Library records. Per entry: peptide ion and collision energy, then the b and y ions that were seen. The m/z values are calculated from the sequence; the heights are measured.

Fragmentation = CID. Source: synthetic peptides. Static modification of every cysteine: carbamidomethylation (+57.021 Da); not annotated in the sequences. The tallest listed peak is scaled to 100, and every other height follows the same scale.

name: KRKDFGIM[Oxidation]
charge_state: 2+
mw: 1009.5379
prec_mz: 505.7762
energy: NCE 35
Mz: [423.25,845.50,528.33,483.23,166.05,413.30,441.73,675.39,732.42,279.14,285.20,726.35,336.16]
intensity: [100,40,31,27,18,9,9,9,7,4,4,4,2]
ann: ["b7++","b7","b4","y4","y1","b3","y7++","b5","b6","y2","b2","y6","y3"]

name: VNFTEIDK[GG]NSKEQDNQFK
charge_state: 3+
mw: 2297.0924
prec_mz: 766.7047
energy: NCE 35
Mz: [969.46,1043.00,695.85,918.94,797.88,854.42,740.36,1100.02,536.28,881.92,619.29,908.41,651.31,361.19,562.27,631.80,591.28,704.36,779.37,294.18,518.76,588.29,819.39,1002.97,1036.51,1061.53,1076.50,390.19,422.24,454.71,462.23,824.40,326.16,531.27,1123.54,1175.57]
intensity: [100,69,46,39,33,30,18,18,17,13,10,10,9,7,7,7,6,5,5,4,4,4,3,3,3,3,3,2,2,2,2,2,1,1,1,1]
ann: ["y15++","y16++","b11++","y14++","y12++","y13++","y11++","y17++","y4","b14++","y10++","y7","y5","b3","y9++","b10++","b5","b6","y6","y2","y8++","b9++","b7","b16++","y8","b8","b17++","y6++","y3","y7++","b4","b13++","y5++","b8++","y9","b9"]

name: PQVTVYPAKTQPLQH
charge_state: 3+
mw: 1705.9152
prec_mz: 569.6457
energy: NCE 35
Mz: [741.41,691.88,510.29,494.27,226.12,591.82,688.37,325.19,723.38,805.44,776.43,1019.56,525.30,426.23,607.33,641.35,856.46,543.30,851.47,712.40,922.51,984.55,284.14,362.19,785.42]
intensity: [100,47,22,20,19,15,14,13,13,12,10,9,8,6,4,4,4,3,3,2,2,2,1,1,1]
ann: ["y13++","y12++","y9++","y4","b2","y10++","b6","b3","y6","y14++","b14++","y9","b5","b4","b11++","y11++","b8","b10++","y7","b13++","y8","b9","y2","y6++","b7"]

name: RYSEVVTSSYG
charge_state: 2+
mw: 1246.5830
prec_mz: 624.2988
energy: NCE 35
Mz: [734.38,1009.49,514.21,586.78,835.43,635.31,239.10,922.46,413.17,418.22,613.28,326.13,505.25,536.25,320.17,712.35]
intensity: [100,71,61,46,46,32,29,29,18,18,18,11,11,7,4,4]
ann: ["b6","b9","y5","b10++","b7","b5","y2","b8","y4","b7++","y6","y3","b9++","b4","b2","y7"]

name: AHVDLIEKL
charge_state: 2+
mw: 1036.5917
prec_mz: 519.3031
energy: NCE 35
Mz: [829.50,778.41,209.10,483.78,649.37,730.43,308.17,260.20,502.32,536.28,615.41,423.20,389.24,453.76,906.50]
intensity: [100,84,65,47,47,45,30,20,20,18,17,14,13,11,10]
ann: ["y7","b7","b2","y8++","b6","y6","b3","y2","y4","b5","y5","b4","y3","b8++","b8"]

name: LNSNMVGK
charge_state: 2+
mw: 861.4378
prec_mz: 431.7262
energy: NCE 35
Mz: [635.32,228.13,204.13,749.36,303.20,548.29,659.32,315.17,375.18,147.11,560.25,716.34]
intensity: [100,35,24,22,10,8,8,4,3,2,2,2]
ann: ["y6","b2","y2","y7","y3","y5","b6","b3","y7++","y1","b5","b7"]

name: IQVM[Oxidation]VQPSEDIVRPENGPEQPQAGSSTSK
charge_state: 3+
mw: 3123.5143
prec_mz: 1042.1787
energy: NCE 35
Mz: [1205.58,1442.19,1269.61,1392.66,1319.14,885.42,715.38,862.43,991.50,807.37,1132.05,587.32,934.96,488.25,1157.05,1355.69,1511.79,566.28,637.32,756.40,926.47,990.49,1244.61,1280.13,1387.64,1613.74,341.22,1143.54,1216.58,1273.60]
intensity: [100,39,23,22,20,15,10,9,7,6,6,5,4,3,3,3,3,2,2,2,2,2,2,2,2,2,1,1,1,1]
ann: ["y23++","y27++","y24++","y26++","y25++","y17++","b6","y9","y19++","y16++","b20++","b5","y18++","b4","y22++","b12","b13","y6","y7","b13++","b16++","y10","b22++","b23++","y14","y16","b3","b10","y12","y13"]

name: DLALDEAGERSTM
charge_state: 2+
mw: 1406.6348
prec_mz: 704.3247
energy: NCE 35
Mz: [680.30,1070.51,995.41,629.80,1157.54,494.24,535.76,728.35,751.34,1108.49,914.41,590.27,300.16,657.31,880.38,251.11,623.28,413.24,1258.59,528.27,579.28,338.14,785.37,1179.53,229.12,554.75,646.81,376.17,498.21,340.66]
intensity: [100,93,80,69,69,55,55,48,36,36,34,32,29,28,28,27,25,23,23,18,16,14,13,13,12,11,7,5,4,1]
ann: ["y6","b10","y9","b12++","b11","y4","b10++","b7","y7","y10","b9","y11++","b3","b6","y8","y2","y5","b4","b12","b5","b11++","y3","b8","y11","b2","y10++","y12++","y7++","y9++","y6++"]